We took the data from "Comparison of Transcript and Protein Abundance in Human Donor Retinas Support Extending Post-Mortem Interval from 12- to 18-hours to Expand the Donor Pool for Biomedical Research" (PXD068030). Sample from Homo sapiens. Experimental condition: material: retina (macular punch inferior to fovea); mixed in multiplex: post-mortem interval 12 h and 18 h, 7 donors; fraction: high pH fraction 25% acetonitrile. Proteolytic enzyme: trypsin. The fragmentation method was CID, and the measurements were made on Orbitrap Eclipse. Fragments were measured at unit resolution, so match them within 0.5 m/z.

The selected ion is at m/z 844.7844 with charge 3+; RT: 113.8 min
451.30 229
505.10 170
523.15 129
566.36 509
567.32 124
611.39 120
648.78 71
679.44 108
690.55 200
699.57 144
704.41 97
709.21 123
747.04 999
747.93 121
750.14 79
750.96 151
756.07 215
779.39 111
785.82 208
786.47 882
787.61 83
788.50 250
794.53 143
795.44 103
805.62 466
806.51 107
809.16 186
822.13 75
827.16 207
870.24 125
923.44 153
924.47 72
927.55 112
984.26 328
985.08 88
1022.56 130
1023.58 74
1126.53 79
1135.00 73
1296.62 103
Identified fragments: 451.30: y1 | 566.36: y2 | 679.44: y3 | 794.53: y4 | 923.44: y5 | 1022.56: y6 | 1126.53: b7 | 1296.62: b9 | 648.78: b9++ | 699.57: b10++ | 756.07: b11++ | 805.62: b12++ | 870.24: b13++ | 927.55: b14++ | 984.26: b15++ | 690.55: b10-H2O++ | 747.04: b11-H2O++ | 567.32: y2 isotope | 924.47: y5 isotope | 1023.58: y6 isotope
Top candidate: (+304.21)-MTDIMTEGITIVEDIN(+0.98)K(+304.21) (0.99)
Modified residues: a TMTpro tag on the N-terminus, deamidation on N16 and a TMTpro tag on K17; Chemical formula: C97[13C]14H188N20[15N]4O37S2; Monoisotopic mass: 2531.3360 Da; Cleavages seen: 9 of 16; Residues the ladder does not order: M1-E7, G8-I9